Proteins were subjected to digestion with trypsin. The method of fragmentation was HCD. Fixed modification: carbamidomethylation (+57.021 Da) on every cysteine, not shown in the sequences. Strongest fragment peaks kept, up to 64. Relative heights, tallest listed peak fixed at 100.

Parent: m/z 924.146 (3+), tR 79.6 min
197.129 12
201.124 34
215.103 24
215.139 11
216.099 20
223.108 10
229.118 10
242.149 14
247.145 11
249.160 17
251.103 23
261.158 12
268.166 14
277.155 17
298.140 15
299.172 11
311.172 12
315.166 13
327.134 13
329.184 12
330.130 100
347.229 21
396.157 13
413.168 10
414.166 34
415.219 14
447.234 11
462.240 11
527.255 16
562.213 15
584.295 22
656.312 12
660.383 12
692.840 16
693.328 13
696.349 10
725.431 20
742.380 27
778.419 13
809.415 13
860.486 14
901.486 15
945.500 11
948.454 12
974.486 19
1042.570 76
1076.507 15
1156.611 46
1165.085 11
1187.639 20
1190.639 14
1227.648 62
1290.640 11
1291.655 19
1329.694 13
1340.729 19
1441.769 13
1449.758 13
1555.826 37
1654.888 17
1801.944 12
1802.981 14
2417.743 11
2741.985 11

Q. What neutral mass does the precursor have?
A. Evaluating 3 × (m/z − 1.00728) gives 2769.416 Da.

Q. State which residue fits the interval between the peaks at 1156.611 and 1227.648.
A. The interval measures 71.037 and matches alanine (A), residue mass 71.037.

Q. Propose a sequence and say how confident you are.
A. VDDISYYIFVNTIANPGYHQISLK 0.99

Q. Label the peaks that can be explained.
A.
mz,ion
330.130,b3
1042.570,y9
1227.648,y11
1156.611,y10
1555.826,y14
414.166,int SYY
201.124,int IS
215.103,b2
251.103,int SY
347.229,y3
216.099,int NT
725.431,y6
1340.729,y12
249.160,int YI-CO
277.155,int YI
1654.888,y15
901.486,y16++
242.149,int QI
778.419,y14++
396.157,int SYY-H2O
315.166,int VNT
327.134,int YY
1441.769,y13
329.184,int NTI
1801.944,y16
311.172,int NTI-H2O
299.172,int IAN
215.139,int TI
247.145,int FV
229.118,int DI
696.349,int PGYHQI
223.108,int SY-CO
Probably co-isolated: VPLSSITHFTIDGDVLVNYIHWGGK, 3+, precursor 923.49. Ions: b2 197.129, y3 261.158, y4 447.234, y5 584.295, y8 974.486